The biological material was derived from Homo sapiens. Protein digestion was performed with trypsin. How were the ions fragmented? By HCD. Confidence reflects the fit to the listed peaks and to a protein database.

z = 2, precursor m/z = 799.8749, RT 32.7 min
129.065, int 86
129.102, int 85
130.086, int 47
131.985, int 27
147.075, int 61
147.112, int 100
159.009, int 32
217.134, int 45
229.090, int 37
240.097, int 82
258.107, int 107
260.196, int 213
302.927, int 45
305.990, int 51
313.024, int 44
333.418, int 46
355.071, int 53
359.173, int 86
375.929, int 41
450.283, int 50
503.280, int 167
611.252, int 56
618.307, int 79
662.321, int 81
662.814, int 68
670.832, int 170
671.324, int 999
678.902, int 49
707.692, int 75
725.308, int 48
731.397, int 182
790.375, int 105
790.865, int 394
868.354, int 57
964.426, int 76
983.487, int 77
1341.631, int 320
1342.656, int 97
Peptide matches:
1. EQPFNHDIN[+0.9840]NELK: confident
PTMs: deamidation on N9; Monoisotopic mass: 1597.7373 Da; Error: -1.3 ppm; Backbone bonds with an ion: 6 of 12; Species: Homo sapiens; Precursor neutral mass: 1597.735 Da; Residues whose order the peaks leave open: E1-Q2, P3-D7, N10-E11
Peak assignments:
129.065, int 86 (none)
129.102, int 85 (y1-H2O)
130.086, int 47 (y1-NH3)
131.985, int 27 (none)
147.075, int 61 (none)
147.112, int 100 (y1)
159.009, int 32 (none)
217.134, int 45 (none)
229.090, int 37 (none)
240.097, int 82 (b2-H2O)
258.107, int 107 (b2)
260.196, int 213 (y2)
302.927, int 45 (none)
305.990, int 51 (none)
313.024, int 44 (none)
333.418, int 46 (none)
355.071, int 53 (none)
359.173, int 86 (internal-PFN)
375.929, int 41 (none)
450.283, int 50 (none)
503.280, int 167 (y4)
611.252, int 56 (internal-PFNHD)
618.307, int 79 (y5)
662.321, int 81 (y11-H2O++)
662.814, int 68 (y11-NH3++)
670.832, int 170 (none)
671.324, int 999 (y11++)
678.902, int 49 (none)
707.692, int 75 (none)
725.308, int 48 (none)
731.397, int 182 (y6)
790.375, int 105 (none)
790.865, int 394 (prec-H2O++)
868.354, int 57 (b7)
964.426, int 76 (none)
983.487, int 77 (none)
1341.631, int 320 (y11)
1342.656, int 97 (none)